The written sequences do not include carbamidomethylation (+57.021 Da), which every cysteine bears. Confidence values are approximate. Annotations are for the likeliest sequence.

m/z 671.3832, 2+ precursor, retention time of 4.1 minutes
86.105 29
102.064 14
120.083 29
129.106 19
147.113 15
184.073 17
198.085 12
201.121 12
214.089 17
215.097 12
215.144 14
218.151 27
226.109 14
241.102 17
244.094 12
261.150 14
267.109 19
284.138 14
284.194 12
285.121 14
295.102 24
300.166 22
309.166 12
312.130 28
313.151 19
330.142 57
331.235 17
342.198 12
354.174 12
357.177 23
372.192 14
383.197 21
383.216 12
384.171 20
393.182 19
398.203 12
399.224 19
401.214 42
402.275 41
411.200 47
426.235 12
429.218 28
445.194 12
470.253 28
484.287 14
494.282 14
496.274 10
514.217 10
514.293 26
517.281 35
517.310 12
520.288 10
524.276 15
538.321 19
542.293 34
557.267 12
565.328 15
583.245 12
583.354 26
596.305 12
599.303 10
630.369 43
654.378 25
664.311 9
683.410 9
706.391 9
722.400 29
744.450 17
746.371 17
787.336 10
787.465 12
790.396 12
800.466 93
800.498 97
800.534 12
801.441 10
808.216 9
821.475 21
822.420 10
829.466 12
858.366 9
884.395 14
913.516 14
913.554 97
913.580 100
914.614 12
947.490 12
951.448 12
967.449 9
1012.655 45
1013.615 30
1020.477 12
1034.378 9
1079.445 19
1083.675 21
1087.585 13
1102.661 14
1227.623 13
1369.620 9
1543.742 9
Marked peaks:
147.113: y1+
218.151: y2+
331.235: y3+
402.275: y4+
800.498: y8+
913.580: y9+
1012.655: y10+
1083.675: y11+
330.142: b5+
429.218: b6+
542.293: b7+
599.303: b8+
201.121: y2-NH3+
312.130: b5-H2O+
411.200: b6-H2O+
524.276: b7-H2O+
401.214: a6+
399.224: GLLN[Deamidated] internal
Peptide call: GGGSAVIGLLN[Deamidated]ALAK
Est. probability: 99%
Modified residues: deamidation on N11
Molecular formula: C59H104N16O19
Precursor mass error: -10.8 ppm
Cleavages seen: 9 of 14
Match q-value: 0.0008
From protein: Cytosol aminopeptidase (pepA, O25294)
Residues: 283-297
Protein's organism: Helicobacter pylori
Precursor neutral mass: 1340.752 Da
Order not fixed by the main ion series: G1-S4, L9-N11

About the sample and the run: Recorded for this sample: organism: Helicobacter pylori. Proteolytic enzyme: trypsin.